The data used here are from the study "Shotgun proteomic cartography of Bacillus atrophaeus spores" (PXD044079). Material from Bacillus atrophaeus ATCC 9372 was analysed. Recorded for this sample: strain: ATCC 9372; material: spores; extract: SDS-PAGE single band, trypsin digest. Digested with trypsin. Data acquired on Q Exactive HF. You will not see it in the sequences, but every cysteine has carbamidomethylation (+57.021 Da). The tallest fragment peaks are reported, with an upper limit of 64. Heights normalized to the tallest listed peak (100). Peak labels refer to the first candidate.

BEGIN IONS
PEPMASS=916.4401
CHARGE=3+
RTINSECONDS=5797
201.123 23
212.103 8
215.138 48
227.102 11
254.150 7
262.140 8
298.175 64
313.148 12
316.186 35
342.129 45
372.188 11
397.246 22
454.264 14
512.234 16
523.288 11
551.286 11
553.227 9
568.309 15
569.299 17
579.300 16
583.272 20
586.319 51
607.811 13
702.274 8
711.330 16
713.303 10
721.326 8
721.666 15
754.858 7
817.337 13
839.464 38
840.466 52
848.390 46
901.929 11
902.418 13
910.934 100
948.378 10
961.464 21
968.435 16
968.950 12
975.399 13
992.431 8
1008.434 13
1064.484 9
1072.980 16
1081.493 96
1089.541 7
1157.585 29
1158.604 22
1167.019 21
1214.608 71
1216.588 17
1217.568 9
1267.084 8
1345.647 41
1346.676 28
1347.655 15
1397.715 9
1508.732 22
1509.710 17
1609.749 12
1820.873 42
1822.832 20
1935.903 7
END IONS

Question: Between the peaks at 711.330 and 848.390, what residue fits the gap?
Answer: Peak-to-peak difference 137.060; matches histidine (H), residue mass 137.059.

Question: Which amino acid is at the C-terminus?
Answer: K (lysine).

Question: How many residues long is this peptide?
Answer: 25 residues.

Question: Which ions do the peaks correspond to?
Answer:
mz,ion
201.123,int TV
212.103,int NP
215.138,b2
227.102,int PE
254.150,int GPV
262.140,y2
298.175,b3-H2O
313.148,int PNT
316.186,b3
342.129,int PED
372.188,int TVGN
397.246,b4-H2O
454.264,b5-H2O
512.234,y4
553.227,int PEDPN
568.309,b6-H2O
569.299,b6-NH3
579.300,y10++
583.272,y5
586.319,b6
607.811,y11++
711.330,y6
754.858,y13++
848.390,y7
901.929,y16-H2O++
902.418,y16-NH3++
910.934,y16++
961.464,y8
968.435,y17++
1072.980,y19-NH3++
1081.493,y19++
1157.585,y10
1167.019,y21++
1214.608,y11
1267.084,y23++
1345.647,y12
1508.732,y13
1609.749,y14
1820.873,y16
1935.903,y17

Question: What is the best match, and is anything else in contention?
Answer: TLTVGNPEDPNTYMGPVIHQASYDK (99%)

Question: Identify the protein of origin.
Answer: 1-pyrroline-5-carboxylate dehydrogenase (rocA, A0ABM5LUC8), residues 346 to 370.

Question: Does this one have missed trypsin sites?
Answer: Missed cleavages: none.

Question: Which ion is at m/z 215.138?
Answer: Assignment for m/z 215.138: b2, i.e. the first 2 residues (TL), charge 1+.